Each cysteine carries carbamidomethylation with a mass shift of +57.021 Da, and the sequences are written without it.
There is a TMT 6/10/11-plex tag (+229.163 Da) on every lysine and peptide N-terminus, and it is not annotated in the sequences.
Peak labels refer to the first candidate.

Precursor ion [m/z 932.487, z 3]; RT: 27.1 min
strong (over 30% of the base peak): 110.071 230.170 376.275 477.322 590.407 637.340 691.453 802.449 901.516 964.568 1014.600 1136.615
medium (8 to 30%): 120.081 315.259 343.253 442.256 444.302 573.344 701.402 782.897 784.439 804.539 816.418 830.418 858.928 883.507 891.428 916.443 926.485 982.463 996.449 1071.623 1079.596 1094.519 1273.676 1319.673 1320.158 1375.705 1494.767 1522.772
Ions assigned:
y1 +K: 376.275
y2 +T: 477.322
y3 +L: 590.407
y4 +T: 691.453
y5 +L: 804.539
y6 +C: 964.568
y7 +D: 1079.596
y8 +G: 1136.615
y9 +H: 1273.676
y9++: 637.340
y12++ +SGF: 782.897
y14++ +GC: 891.428
b1 +L: 343.253
b2 +T: 444.302
b3 +E: 573.344
b4 +Q: 701.402
b5 +T: 802.449
b6 +V: 901.516
b7 +I: 1014.600
b8 +G: 1071.623
b11 +CSG: 1375.705
b12 +F: 1522.772
b13++ +H: 830.418
b14++ +G: 858.928
b15++ +D: 916.443
b5-H2O: 784.439
b6-H2O: 883.507
b18-H2O++: 1094.519
a1: 315.259
precursor-H2O+++: 926.485
imm(H): 110.071
imm(F): 120.081
intact tag: 230.170
Plausible peptides:
- LTEQTVIGCSGFHGDCLTLTK (confidence 99%)
Mods: only the fixed ones; Chemical formula: C115[13C]8H201N29[15N]2O38S2; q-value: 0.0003; From protein: Proteasome subunit beta (PSMB1, A0A8V0XWA8); Taxon: Gallus gallus; Neutral mass: 2794.439 Da

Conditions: The sample was obtained from Gallus gallus. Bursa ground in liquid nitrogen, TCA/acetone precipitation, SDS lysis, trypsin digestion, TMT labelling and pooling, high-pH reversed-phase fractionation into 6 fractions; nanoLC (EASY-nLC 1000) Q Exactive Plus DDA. The sample: strain: specific-pathogen-free chicken; material: bursa of Fabricius; fraction: 5. Proteolysis was carried out with trypsin. Note that the data were acquired on Q Exactive Plus with HCD fragmentation.